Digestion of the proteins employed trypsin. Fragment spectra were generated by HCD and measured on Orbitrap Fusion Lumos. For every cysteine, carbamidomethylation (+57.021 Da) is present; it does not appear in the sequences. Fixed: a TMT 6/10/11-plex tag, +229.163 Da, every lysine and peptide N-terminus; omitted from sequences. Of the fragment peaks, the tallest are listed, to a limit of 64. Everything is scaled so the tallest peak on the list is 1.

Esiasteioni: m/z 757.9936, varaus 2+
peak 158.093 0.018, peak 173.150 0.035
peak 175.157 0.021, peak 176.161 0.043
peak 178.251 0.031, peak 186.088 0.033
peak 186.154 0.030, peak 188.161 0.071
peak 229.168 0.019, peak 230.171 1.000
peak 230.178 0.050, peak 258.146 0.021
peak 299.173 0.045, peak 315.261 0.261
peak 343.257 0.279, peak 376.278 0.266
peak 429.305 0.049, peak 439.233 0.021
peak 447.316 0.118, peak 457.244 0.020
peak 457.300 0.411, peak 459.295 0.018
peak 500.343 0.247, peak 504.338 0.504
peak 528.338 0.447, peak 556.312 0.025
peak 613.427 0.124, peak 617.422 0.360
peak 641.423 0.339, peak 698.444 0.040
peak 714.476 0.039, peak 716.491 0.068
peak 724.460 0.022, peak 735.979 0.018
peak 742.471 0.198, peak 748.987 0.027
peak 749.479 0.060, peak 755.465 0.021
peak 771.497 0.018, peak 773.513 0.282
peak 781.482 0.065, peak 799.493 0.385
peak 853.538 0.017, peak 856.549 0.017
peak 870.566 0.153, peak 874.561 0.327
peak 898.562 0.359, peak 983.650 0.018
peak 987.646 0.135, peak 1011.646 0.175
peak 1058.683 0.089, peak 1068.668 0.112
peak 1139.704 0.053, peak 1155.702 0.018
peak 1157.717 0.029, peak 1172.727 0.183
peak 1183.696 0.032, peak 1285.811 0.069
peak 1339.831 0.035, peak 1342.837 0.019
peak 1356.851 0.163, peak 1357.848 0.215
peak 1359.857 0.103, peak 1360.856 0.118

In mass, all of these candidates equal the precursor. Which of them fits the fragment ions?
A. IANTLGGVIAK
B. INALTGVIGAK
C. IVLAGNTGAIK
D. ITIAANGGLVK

Answer: B

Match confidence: confident, 99%
Matched peaks: 158.093 is NA-CO internal; 186.088 is NA internal; 230.171 is tag ion; 258.146 is TGV internal; 299.173 is NAL internal; 315.261 is a1; 343.257 is b1; 376.278 is y1; 429.305 is a2; 447.316 is y2; 457.300 is b2; 500.343 is a3; 504.338 is y3; 528.338 is b3; 613.427 is a4; 617.422 is y4; 641.423 is b4; 714.476 is a5; 716.491 is y5; 724.460 is b5-H2O; 742.471 is b5; 748.987 is precursor-H2O++; 749.479 is precursor-NH3++; 771.497 is a6; 773.513 is y6; 781.482 is b6-H2O; 799.493 is b6; 856.549 is y7-H2O; 870.566 is a7; 874.561 is y7; 898.562 is b7; 983.650 is a8; 987.646 is y8; 1011.646 is b8; 1058.683 is y9; 1068.668 is b9; 1139.704 is b10; 1155.702 is y10-NH3; 1172.727 is y10